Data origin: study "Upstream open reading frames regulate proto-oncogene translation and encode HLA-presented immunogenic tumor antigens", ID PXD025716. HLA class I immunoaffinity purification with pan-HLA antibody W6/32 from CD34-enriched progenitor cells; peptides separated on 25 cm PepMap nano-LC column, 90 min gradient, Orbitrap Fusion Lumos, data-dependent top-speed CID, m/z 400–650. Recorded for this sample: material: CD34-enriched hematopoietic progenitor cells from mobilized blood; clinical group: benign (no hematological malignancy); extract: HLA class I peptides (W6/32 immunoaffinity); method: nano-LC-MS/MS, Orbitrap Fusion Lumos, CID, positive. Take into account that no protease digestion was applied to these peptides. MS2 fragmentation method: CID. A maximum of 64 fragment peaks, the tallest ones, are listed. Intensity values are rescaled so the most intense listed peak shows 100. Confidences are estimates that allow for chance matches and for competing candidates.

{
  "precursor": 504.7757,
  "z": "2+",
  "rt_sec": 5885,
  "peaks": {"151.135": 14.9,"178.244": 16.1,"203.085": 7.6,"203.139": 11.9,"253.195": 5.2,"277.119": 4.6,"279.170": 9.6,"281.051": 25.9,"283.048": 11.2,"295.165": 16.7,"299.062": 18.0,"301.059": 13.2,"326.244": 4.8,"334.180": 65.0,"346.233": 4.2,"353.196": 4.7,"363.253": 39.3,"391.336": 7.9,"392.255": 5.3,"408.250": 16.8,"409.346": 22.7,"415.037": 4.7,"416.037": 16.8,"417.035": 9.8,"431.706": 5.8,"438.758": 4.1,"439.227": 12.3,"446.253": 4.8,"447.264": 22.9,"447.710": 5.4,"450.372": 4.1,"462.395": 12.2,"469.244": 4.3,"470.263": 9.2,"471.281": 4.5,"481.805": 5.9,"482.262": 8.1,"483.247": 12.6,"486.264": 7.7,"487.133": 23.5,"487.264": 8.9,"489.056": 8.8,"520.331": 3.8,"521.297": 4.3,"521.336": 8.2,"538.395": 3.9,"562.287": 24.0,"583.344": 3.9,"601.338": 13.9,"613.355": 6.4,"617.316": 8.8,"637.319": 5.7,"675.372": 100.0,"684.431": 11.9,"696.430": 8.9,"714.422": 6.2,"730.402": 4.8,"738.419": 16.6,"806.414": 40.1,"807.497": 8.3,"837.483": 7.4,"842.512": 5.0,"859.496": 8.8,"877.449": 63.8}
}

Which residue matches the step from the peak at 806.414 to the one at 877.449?
A difference of 71.035 is observed; it matches alanine (A), residue mass 71.037.

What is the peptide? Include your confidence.
YLGDLIMAL (99%)

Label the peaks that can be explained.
{"y2": 203.139, "b3": 334.180, "y4": 447.264, "b5": 562.287, "b6": 675.372, "b7": 806.414, "b8": 877.449}

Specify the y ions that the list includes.
y2 and y4.

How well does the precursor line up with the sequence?
The calculated m/z is 504.7754, so the error is +0.7 ppm.

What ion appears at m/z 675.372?
The ion at m/z 675.372 is b6, corresponding to the first 6 residues (YLGDLI), charge 1+.